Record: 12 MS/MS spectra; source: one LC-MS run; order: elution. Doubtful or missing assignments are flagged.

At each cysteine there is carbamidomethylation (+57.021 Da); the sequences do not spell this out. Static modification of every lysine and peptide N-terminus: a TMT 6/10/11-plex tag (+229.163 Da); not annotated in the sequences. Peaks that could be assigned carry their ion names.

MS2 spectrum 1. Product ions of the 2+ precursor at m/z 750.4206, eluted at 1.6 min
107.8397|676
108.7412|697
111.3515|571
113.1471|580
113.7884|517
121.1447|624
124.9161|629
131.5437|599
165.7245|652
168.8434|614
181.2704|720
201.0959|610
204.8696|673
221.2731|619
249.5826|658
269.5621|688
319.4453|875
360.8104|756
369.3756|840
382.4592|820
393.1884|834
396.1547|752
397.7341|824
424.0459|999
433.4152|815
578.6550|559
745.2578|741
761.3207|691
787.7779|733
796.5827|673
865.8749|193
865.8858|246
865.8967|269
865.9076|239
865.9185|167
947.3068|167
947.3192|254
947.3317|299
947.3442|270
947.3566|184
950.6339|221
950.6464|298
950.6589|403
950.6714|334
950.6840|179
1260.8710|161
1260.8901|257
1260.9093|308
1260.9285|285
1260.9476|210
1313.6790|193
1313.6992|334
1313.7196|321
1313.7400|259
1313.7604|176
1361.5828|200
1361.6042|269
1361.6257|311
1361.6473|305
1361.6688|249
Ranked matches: no confident match

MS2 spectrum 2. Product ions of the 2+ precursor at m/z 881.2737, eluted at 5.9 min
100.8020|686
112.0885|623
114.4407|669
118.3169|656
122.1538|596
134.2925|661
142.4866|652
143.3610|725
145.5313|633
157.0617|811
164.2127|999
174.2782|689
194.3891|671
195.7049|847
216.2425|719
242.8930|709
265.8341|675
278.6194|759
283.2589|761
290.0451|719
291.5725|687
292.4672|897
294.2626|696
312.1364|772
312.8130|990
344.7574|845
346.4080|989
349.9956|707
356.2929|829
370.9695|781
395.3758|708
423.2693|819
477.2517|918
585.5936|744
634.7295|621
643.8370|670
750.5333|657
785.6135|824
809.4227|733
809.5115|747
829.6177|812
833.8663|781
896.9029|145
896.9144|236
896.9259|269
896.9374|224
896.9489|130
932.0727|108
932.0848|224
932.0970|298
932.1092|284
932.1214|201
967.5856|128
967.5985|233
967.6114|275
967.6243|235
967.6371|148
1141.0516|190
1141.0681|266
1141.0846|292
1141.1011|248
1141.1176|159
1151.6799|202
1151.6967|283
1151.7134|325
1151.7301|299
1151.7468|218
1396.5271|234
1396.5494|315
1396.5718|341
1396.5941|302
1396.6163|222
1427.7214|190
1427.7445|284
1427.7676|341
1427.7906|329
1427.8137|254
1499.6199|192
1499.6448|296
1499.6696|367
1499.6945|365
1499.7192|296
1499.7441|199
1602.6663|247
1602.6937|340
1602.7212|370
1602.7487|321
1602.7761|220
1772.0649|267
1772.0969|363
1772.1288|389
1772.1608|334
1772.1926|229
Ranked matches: not identified

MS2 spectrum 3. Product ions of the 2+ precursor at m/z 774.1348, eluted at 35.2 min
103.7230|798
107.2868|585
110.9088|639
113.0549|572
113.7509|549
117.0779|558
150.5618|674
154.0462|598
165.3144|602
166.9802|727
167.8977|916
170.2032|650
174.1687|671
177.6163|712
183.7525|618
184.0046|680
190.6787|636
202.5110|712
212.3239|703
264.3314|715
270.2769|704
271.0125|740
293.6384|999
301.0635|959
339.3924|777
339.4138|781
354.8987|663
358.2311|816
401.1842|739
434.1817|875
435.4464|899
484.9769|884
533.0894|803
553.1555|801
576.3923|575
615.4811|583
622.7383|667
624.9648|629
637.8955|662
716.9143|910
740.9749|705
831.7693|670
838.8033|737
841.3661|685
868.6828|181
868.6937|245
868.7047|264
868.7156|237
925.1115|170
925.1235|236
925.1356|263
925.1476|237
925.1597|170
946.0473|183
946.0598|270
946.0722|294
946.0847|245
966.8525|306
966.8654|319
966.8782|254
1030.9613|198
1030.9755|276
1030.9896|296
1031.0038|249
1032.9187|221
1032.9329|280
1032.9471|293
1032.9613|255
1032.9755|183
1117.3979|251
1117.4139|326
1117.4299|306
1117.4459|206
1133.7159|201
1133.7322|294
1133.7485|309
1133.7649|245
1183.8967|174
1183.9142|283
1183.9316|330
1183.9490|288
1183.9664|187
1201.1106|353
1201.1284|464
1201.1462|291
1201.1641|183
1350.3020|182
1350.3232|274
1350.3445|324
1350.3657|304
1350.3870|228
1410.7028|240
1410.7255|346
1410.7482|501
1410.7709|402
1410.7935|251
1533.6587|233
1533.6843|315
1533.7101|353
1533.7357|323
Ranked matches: unknown

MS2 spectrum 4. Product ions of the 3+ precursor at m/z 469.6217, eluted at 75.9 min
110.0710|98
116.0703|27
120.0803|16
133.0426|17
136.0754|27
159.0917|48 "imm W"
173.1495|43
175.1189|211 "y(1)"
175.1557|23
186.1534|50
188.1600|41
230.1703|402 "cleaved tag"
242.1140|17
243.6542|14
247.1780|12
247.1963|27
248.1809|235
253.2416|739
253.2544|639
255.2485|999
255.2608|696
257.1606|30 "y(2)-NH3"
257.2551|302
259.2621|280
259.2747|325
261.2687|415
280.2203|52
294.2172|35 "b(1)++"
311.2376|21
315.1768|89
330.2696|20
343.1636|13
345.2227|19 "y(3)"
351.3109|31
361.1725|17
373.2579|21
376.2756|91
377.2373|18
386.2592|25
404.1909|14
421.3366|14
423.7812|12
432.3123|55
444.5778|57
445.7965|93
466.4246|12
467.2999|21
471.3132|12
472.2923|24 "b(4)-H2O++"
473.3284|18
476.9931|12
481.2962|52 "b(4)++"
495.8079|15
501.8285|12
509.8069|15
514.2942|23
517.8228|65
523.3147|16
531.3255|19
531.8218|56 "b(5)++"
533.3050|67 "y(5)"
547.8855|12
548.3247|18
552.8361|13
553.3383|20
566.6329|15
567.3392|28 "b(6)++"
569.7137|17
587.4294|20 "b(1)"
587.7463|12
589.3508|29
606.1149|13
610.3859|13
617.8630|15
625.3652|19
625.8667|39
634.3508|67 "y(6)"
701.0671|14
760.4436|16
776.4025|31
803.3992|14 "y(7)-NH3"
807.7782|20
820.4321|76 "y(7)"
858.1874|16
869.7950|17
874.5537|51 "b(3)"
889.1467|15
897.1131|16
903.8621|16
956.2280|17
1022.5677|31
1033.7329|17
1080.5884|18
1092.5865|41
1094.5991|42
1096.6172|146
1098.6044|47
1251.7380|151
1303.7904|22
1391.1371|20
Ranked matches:
1) KWTSTAVR (85%)
2) anything else (15%)
Matched intensity: 15% | Bond coverage: 7 of 7 | From protein: Alanine--tRNA ligase (MGAL_10B073105, A0A8B6H6K2) | Position in protein: 50-57 | Species: Mytilus galloprovincialis

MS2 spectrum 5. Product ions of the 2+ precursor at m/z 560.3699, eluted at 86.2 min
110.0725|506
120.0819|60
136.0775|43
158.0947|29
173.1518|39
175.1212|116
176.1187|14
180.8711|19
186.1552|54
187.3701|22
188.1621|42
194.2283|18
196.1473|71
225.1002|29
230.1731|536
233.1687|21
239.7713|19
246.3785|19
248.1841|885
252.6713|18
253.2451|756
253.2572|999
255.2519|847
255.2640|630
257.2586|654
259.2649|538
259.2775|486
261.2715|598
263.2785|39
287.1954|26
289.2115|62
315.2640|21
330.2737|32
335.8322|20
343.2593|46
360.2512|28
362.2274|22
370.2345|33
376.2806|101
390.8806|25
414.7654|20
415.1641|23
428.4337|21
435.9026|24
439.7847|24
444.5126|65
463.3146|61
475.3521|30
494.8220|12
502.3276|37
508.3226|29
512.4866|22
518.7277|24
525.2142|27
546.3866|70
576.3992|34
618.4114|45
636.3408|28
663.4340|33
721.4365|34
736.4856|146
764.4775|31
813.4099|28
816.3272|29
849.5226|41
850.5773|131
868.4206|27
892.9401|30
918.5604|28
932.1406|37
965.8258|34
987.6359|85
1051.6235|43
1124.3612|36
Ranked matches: not identified

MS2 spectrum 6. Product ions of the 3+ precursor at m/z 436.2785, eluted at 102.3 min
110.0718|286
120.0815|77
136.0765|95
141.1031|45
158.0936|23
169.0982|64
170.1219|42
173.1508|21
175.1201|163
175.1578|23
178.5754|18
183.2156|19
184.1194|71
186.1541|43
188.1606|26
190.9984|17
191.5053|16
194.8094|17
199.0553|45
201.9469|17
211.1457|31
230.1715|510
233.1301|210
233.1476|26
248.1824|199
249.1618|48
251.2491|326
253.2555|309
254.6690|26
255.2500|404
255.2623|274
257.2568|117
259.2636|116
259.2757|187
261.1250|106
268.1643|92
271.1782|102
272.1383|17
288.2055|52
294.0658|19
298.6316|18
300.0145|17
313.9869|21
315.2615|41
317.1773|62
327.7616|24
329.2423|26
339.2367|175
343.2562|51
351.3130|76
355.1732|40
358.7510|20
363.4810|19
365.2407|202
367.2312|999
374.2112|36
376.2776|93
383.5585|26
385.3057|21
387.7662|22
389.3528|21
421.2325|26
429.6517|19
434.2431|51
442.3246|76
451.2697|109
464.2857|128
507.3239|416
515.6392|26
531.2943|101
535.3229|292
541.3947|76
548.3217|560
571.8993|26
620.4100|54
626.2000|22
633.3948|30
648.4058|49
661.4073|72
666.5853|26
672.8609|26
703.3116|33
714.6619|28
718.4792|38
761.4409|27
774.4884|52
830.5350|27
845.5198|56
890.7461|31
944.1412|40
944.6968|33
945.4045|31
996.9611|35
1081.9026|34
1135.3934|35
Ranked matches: unidentified
A peptide near this m/z would explain some peaks: HPAILPYLR, charge 3, m/z 436.94; its peaks: y(1) at 175.1201, y(2) at 288.2055, y(3) at 451.2697, b(3) at 535.3229, y(4) at 548.3217, b(4) at 648.4058, y(5) at 661.4073, y(6) at 774.4884, y(7) at 845.5198

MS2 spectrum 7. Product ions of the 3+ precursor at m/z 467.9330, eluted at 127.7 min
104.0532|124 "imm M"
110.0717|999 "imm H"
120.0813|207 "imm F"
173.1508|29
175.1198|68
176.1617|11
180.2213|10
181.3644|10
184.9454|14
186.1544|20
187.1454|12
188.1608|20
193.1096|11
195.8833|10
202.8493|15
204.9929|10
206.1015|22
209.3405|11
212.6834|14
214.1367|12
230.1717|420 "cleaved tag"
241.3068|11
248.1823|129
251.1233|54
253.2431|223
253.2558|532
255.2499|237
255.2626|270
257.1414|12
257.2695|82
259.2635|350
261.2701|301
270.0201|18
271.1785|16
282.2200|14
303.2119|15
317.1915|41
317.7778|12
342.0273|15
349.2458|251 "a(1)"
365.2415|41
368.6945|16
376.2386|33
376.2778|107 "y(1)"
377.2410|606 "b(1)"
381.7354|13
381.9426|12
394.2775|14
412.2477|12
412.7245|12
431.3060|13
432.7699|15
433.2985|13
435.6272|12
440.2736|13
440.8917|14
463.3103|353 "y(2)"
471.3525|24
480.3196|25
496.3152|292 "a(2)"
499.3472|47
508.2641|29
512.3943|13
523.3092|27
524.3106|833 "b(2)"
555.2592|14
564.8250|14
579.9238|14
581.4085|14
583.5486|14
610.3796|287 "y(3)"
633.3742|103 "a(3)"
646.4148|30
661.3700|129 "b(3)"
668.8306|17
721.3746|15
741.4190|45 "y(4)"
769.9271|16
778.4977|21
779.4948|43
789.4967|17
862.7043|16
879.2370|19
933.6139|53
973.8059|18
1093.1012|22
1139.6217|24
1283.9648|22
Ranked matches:
1) FFHMFSK (80%)
2) anything else (20%)

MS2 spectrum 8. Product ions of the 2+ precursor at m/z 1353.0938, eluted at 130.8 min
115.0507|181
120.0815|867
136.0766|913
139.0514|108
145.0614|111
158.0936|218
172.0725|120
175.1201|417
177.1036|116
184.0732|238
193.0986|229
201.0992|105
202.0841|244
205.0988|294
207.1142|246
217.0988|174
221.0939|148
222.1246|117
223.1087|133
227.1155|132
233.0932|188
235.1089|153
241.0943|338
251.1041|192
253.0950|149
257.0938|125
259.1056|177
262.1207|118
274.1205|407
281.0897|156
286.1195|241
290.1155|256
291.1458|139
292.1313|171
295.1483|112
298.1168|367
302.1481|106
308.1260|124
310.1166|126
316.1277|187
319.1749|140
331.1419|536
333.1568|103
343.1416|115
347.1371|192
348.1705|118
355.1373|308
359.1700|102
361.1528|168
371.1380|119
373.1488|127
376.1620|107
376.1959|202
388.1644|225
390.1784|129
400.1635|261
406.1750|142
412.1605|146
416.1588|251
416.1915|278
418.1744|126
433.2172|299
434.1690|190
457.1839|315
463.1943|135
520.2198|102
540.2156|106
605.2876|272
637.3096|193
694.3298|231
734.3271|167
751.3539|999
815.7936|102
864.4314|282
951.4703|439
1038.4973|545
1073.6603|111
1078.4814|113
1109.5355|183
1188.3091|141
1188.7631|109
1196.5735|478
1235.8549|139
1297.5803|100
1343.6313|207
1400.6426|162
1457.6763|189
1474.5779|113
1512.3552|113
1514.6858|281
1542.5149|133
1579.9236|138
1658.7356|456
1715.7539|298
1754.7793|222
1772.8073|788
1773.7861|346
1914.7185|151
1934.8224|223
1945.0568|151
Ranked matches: no confident match

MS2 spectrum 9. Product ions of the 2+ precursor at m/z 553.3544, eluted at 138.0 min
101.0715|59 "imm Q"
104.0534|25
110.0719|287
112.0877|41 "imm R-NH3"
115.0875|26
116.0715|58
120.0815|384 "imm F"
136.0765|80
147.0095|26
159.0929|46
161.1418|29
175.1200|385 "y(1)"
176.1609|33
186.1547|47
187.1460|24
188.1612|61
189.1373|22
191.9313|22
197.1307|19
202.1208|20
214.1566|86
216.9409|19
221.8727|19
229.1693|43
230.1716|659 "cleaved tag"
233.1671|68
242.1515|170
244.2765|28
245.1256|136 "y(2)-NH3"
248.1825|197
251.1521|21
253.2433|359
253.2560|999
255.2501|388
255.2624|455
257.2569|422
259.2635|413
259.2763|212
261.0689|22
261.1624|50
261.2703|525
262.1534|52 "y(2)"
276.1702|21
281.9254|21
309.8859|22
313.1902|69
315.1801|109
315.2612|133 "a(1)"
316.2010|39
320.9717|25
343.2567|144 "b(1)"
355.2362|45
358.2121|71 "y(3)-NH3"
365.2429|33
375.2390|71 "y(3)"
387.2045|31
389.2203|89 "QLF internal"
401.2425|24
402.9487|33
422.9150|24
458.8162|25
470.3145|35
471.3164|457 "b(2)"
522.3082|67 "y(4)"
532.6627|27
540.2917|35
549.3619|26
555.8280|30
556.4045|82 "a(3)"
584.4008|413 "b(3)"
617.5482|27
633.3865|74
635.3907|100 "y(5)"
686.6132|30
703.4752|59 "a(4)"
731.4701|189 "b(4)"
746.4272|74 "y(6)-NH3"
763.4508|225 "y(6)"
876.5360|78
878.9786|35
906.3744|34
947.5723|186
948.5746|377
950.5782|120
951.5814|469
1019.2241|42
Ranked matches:
1) IQLFLSR (30%)
2) LQIFLSR (30%)
3) IQIFLSR (30%)
4) anything else (10%)
Leucine and isoleucine cannot be told apart here.

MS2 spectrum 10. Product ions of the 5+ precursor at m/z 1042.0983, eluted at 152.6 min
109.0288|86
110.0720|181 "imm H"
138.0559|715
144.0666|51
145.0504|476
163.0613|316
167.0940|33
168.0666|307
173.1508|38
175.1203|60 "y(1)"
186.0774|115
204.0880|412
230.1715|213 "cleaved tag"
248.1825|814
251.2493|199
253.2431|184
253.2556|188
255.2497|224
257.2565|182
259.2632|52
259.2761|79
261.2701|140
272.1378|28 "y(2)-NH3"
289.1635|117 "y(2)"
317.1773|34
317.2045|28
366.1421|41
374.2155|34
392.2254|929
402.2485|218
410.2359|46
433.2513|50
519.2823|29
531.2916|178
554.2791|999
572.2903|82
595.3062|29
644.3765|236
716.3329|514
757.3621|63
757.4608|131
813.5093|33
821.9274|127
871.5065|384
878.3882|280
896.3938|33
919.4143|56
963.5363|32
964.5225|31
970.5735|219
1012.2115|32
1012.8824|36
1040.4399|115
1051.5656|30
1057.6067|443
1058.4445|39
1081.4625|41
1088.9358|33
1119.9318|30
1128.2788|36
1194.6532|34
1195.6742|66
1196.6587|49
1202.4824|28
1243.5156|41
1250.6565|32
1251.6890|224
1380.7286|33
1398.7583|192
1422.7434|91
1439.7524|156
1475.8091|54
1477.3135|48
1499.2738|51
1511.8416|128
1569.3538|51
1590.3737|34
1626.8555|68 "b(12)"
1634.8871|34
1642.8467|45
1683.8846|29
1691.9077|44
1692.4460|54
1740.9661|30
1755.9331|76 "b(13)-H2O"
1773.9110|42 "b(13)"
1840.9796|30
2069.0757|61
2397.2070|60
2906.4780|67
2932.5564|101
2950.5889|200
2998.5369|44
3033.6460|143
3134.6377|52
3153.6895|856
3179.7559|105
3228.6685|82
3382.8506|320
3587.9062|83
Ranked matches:
1) YAPSSFVRDNFLFTCCHSKHTDIFILLDEDM[Oxidation]EDEYFNR (50%)
2) anything else (50%)

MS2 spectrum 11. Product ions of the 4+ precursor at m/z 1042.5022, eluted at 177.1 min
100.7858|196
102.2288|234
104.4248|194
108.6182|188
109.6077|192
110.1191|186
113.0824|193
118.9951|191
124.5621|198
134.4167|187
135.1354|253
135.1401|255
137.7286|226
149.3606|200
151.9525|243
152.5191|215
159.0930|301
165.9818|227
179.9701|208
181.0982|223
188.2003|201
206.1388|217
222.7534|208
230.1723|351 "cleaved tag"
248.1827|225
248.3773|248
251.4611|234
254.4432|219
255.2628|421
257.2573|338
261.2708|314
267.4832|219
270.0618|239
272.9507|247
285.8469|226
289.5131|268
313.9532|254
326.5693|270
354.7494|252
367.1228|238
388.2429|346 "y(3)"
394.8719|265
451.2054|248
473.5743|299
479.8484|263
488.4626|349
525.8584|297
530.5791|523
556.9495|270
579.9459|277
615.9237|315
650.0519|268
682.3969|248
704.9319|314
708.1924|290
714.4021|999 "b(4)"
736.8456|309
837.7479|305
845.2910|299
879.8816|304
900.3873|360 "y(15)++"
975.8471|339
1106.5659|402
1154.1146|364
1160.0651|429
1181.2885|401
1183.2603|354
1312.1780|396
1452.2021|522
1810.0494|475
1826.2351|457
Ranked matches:
1) EQLNNPNEELLCIEQTVNTEDEISSLETCM[Oxidation]RGR (40%)
2) anything else (60%)

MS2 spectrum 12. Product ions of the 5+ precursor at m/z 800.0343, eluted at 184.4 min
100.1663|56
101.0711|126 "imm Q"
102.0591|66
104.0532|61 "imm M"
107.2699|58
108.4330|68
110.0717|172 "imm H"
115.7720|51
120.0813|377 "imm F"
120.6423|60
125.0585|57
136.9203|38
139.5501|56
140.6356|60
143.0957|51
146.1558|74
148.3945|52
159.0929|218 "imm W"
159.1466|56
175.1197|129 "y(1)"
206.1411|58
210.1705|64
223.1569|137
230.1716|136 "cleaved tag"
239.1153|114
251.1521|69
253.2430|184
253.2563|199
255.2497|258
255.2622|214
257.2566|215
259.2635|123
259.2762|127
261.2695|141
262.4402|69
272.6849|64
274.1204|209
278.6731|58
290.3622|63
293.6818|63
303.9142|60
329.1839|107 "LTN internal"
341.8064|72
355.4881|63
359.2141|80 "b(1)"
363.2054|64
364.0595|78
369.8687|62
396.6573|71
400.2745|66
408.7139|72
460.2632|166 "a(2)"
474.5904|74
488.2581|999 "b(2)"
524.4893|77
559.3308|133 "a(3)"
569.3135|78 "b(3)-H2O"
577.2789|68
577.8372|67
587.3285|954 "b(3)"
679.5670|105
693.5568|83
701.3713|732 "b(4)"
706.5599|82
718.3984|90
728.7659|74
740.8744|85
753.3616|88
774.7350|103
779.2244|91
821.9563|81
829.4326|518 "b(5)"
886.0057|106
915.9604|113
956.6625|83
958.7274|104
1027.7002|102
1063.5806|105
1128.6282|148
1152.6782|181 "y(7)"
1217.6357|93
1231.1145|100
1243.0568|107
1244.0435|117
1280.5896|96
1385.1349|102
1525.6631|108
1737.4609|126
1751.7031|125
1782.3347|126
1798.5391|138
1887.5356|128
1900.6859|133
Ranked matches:
1) EEVNQVGSFVWTHLTNLMETSLVHKQNIQR (60%)
2) anything else (40%)

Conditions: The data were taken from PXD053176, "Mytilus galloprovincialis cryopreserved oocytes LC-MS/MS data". The sample was sourced from Mytilus galloprovincialis. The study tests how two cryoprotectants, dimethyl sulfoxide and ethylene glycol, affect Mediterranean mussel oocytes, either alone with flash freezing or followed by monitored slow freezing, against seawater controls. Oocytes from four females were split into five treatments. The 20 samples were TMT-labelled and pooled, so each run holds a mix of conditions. The sample: material: oocytes; multiplexed conditions: seawater control, DMSO 1.5 M, ethylene glycol 1.5 M, each cryoprotectant with flash freezing or monitored slow freezing; fraction: 8. The enzyme used for digestion was trypsin. The instrument was LTQ Orbitrap Elite.